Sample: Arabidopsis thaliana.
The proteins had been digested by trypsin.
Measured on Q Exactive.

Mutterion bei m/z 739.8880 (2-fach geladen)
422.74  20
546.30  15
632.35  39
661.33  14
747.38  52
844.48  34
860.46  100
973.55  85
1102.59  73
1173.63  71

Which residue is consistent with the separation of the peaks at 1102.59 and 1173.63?
A difference of 71.04 is observed; it matches alanine (A), residue mass 71.04.

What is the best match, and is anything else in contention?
{"TGFAELIDFNPVR": 0.99}

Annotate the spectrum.
860.46 [y7] | 973.55 [y8] | 1102.59 [y9] | 1173.63 [y10] | 747.38 [y6] | 632.35 [y5]

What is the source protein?
Galactokinase (GAL1, Q9SEE5), residues 219 to 231; it is shared, with other genes numbering 2.

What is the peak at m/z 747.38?
The identity of the m/z 747.38 peak is y6: the last 6 residues (DFNPVR), charge 1+.